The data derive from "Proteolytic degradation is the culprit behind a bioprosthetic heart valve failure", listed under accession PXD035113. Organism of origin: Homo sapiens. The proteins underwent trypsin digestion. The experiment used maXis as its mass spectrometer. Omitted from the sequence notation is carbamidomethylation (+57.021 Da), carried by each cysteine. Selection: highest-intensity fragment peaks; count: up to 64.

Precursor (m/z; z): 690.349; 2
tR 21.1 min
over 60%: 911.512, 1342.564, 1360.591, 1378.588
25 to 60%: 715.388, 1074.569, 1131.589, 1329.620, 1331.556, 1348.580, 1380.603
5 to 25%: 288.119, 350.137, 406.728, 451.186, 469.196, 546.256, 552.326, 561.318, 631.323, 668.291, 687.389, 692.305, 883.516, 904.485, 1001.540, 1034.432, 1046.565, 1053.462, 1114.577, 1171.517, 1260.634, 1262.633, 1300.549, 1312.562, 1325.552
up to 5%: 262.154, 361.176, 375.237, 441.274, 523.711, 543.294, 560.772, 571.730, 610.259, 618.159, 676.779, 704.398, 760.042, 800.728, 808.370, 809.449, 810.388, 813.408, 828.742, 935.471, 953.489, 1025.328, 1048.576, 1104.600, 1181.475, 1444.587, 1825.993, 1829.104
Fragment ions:
y4	469.196
b5	552.326
b6 +Y	715.388
b7++ +P	406.728
b8 +V	911.512
b9 +Y	1074.569
b10 +G	1131.589
b11 +E	1260.634
y3-H2O	288.119
y4-H2O	451.186
b10-NH3	1114.577
a6	687.389
a8	883.516
internal YGE	350.137
internal PVYGE	546.256
Candidate peptides:
- RPALNYPVYGET (confidence 99%)
PTMs: none
Theoretical neutral mass: 1378.6881 Da
Intensity explained: 39%
Source protein: Proteoglycan 4 (PRG4, Q92954)
Organism: Homo sapiens
Precursor neutral mass: 1378.683 Da
Order taken from the database: R1-N5